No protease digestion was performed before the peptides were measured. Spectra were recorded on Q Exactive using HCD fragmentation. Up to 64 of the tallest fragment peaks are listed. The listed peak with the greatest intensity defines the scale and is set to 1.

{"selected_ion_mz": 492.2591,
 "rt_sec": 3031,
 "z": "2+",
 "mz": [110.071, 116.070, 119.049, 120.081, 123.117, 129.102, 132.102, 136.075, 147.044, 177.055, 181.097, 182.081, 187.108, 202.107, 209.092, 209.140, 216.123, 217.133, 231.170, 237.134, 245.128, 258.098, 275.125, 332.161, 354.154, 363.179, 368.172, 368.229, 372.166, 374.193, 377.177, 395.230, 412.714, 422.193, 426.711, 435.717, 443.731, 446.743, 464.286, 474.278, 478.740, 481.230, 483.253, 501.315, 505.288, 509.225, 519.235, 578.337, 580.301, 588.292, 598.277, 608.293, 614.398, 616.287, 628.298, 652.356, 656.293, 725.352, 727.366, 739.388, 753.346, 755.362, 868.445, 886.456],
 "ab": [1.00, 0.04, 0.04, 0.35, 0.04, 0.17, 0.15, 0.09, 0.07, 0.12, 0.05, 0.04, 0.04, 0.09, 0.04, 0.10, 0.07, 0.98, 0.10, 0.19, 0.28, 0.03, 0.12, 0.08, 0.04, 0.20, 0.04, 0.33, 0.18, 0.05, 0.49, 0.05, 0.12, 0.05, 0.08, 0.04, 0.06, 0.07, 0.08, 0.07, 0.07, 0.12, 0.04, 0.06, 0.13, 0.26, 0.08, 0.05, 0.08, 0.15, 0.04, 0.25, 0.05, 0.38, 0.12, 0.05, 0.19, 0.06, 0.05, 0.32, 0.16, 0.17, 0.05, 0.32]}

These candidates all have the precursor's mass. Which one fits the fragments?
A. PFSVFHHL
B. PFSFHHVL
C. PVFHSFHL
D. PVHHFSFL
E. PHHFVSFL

Choose B, PFSFHHVL. b and y ions that find a matching peak: 8 for A, 14 for B, 4 for C, 4 for D and 4 for E.

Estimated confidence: 99%
Peak assignments:
- imm(H), 110.071
- a(2), 217.133
- b(6)++, 377.177
- b(5), 616.287
- imm(F), 120.081
- y(3), 368.229
- y(6), 739.388
- y(7), 886.456
- b(2), 245.128
- int(SFHH), 509.225
- int(HV), 237.134
- int(SFH), 372.166
- b(6), 753.346
- y(1), 132.102
- a(5), 588.292
- y(4), 505.288
- int(HH), 275.125
- y(2), 231.170
- int(HV-CO), 209.140
- int(FSFH), 519.235
- b(3), 332.161
- b(7)++, 426.711
- a(6), 725.352
- y(7)++, 443.731
- int(FHH), 422.193
- y(7)-H2O, 868.445
- y(5), 652.356
- int(HHV), 374.193
- int(SFH-H2O), 354.154
- b(5)-H2O, 598.277
- b(6)-H2O++, 368.172
- precursor-H2O++, 483.253